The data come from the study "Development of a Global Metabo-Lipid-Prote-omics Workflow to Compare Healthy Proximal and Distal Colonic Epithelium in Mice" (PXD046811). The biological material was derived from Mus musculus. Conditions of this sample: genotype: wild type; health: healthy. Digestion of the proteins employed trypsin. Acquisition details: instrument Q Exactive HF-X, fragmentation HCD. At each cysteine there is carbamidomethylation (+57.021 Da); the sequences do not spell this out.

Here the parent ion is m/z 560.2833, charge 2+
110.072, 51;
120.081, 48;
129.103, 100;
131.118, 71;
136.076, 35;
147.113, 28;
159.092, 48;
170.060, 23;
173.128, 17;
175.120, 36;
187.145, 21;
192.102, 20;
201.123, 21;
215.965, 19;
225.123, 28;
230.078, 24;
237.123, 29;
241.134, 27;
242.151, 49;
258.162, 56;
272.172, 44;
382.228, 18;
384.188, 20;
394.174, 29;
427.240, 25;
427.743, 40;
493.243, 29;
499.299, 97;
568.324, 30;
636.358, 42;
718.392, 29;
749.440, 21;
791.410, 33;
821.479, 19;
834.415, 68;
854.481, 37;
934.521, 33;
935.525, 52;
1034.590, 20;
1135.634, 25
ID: WVNNIVCSK
Confidence in the match: very high
Modified residues: only the fixed ones
Molecular formula: C49H78N14O14S
Bond coverage: 4 of 8
Protein match: Peptide-N(4)-(N-acetyl-beta-glucosaminyl)asparagine amidase (Ngly1, Q9JI78)
Protein positions: 241-249
Taxon: Mus musculus
Neutral mass: 1118.552 Da
Residues the ladder does not order: W1-V2, N3-I5, C7-S8
Peak annotations:
110.072, 51 n/a;
120.081, 48 n/a;
129.103, 100 y1-H2O;
131.118, 71 n/a;
136.076, 35 n/a;
147.113, 28 y1;
159.092, 48 imm. W;
170.060, 23 n/a;
173.128, 17 n/a;
175.120, 36 n/a;
187.145, 21 n/a;
192.102, 20 n/a;
201.123, 21 n/a;
215.965, 19 n/a;
225.123, 28 n/a;
230.078, 24 n/a;
237.123, 29 n/a;
241.134, 27 n/a;
242.151, 49 n/a;
258.162, 56 a2;
272.172, 44 n/a;
382.228, 18 n/a;
384.188, 20 n/a;
394.174, 29 y3;
427.240, 25 n/a;
427.743, 40 n/a;
493.243, 29 y4;
499.299, 97 n/a;
568.324, 30 n/a;
636.358, 42 n/a;
718.392, 29 n/a;
749.440, 21 n/a;
791.410, 33 n/a;
821.479, 19 n/a;
834.415, 68 y7;
854.481, 37 n/a;
934.521, 33 n/a;
935.525, 52 n/a;
1034.590, 20 n/a;
1135.634, 25 n/a
Likely co-fragmented peptide: LQGSGVTVNALHPGVAR [z=3] - y1 at 175.120, b2 at 242.151, y5 at 499.299, y6 at 636.358, y7 at 749.440, y9 at 934.521